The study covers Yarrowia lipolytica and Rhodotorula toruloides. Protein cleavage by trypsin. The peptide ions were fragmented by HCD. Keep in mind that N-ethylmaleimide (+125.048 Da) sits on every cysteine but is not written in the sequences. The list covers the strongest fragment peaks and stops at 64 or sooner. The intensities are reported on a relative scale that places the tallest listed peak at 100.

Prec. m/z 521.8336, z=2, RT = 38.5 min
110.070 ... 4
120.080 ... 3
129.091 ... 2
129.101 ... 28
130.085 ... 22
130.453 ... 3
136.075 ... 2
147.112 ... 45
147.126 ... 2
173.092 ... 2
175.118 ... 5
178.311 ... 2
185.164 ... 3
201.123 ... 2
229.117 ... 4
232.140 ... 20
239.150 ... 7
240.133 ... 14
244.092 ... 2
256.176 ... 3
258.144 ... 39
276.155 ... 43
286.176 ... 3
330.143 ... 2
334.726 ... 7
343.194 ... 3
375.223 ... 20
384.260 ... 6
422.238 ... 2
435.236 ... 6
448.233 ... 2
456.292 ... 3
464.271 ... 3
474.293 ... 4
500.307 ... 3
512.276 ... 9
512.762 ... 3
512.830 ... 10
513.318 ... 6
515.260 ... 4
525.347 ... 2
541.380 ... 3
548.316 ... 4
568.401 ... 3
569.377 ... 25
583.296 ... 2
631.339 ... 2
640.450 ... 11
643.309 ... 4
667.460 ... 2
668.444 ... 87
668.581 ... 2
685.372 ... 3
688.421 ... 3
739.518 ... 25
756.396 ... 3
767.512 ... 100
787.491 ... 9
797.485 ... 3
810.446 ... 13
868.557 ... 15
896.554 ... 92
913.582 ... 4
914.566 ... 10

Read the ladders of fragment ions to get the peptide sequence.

The neutral mass is 1041.653 Da for the 2+ precursor at m/z 521.8336.

The y-ion series, read from the C-terminus, with a start of 19.018 (water plus a proton):
y1 147.112: +128.094 = K
y2 276.155: +129.043 = E
y3 375.223: +99.068 = V
y4 474.293: +99.070 = V
y6 688.421: +214.128 = possibly L/I + T
y7 787.491: +99.070 = V
Remaining mass between the last y ion and MH+: 255.17 = possibly R + V

Reading the b ions from the N-terminus, with a proton (1.007) as the start:
b2 256.176: +255.169 = possibly R + V
b4 456.292: +200.116 = possibly L/I + S, or T + V
b5 569.377: +113.085 = L/I
b6 668.444: +99.067 = V
b7 767.512: +99.068 = V
b8 896.554: +129.042 = E
Step from the last b ion to MH+ less water: 128.10 = K

Across the two ladders, b 456.292 to the complement of y 688.421: 101.05 = T

Result: [255.169 Da]VTLVVEK, incomplete where a mass is shown. Each L may be isoleucine.

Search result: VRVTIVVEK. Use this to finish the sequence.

The gap of 255.169 is VR, calculated 255.170.
The peptide's calculated mass is 1041.655 Da.

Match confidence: very strong, 99%
Fragment annotation: 147.11 y1, 276.16 y2, 375.22 y3, 474.29 y4, 688.42 y6, 787.49 y7, 256.18 b2, 456.29 b4, 569.38 b5, 668.44 b6, 334.73 b6 2+, 767.51 b7, 384.26 b7 2+, 896.55 b8, 129.10 y1-H2O, 130.09 y1-NH3, 258.14 y2-H2O, 239.15 b2-NH3, 541.38 a5, 640.45 a6, 739.52 a7, 868.56 a8, 512.83 precursor-H2O 2+, 513.32 precursor-NH3 2+, 201.12 internal VT, 229.12 internal VE